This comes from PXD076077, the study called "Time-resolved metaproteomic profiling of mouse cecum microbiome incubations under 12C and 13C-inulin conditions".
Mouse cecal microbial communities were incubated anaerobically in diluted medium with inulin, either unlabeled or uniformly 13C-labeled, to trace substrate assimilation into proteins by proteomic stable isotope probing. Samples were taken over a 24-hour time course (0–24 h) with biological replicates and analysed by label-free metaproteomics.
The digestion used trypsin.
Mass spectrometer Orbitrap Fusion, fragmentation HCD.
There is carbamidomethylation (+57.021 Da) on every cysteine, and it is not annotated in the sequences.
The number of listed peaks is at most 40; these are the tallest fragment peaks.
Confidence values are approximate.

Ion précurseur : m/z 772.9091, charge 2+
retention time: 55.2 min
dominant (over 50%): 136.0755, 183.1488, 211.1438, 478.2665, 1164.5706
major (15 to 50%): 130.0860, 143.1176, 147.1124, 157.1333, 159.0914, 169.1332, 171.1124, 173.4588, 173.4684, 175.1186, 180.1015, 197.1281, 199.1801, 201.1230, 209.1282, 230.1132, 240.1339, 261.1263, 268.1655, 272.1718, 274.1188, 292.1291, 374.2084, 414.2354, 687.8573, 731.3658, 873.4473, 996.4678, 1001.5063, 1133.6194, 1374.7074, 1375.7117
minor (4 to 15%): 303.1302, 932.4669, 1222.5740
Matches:
#1 AVPIYQTTSYVFR	very high
Mods: none
Monoisotopic mass: 1543.8035 Da
Intensity explained: 36%
Order not fixed by the main ion series: A1-V2, T7-F12
Fragment ions:
136.0755  immonium Y
143.1176  a2
171.1124  b2
175.1186  y1
268.1655  b3
374.2084  int. PIY
687.8573  y11++
873.4473  y7
1001.5063  y8
1164.5706  y9
1374.7074  y11
1375.7117  y11 M+1